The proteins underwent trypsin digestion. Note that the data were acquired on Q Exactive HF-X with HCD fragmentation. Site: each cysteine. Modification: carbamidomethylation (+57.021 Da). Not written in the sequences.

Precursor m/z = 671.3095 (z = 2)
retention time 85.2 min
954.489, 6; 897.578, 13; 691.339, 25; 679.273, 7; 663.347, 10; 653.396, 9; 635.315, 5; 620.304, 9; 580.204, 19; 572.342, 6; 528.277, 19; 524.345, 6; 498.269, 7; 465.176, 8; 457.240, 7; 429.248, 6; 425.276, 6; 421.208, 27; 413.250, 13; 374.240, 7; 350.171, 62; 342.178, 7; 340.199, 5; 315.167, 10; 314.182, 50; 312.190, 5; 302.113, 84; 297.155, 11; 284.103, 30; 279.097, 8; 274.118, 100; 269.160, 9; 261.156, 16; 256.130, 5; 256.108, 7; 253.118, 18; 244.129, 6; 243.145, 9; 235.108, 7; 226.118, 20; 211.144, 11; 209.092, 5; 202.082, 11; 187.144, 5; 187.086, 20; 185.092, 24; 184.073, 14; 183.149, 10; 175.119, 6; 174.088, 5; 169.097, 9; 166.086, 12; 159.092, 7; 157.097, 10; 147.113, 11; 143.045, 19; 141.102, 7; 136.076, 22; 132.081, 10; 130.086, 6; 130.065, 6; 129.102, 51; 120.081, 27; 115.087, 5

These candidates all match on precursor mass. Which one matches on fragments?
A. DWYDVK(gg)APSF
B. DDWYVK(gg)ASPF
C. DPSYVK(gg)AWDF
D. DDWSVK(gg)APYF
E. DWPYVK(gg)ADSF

Answer: A, DWYDVK(gg)APSF.

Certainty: confident, 99%
Ion assignments: 166.086 = y1, 253.118 = y2, 350.171 = y3, 421.208 = y4, 663.347 = y5, 302.113 = b2, 465.176 = b3, 580.204 = b4, 679.273 = b5, 235.108 = y2-H2O, 284.103 = b2-H2O, 274.118 = a2, 141.102 = AP-CO internal, 157.097 = PS-CO internal, 169.097 = AP internal, 185.092 = PS internal, 256.130 = APS internal, 279.097 = YD internal, 314.182 = K(gg)A internal, 413.250 = VK(gg)A internal, 457.240 = DVK(gg) internal, 498.269 = K(gg)APS internal, 528.277 = DVK(gg)A internal, 620.304 = YDVK(gg) internal, 120.081 = F immonium, 136.076 = Y immonium, 159.092 = W immonium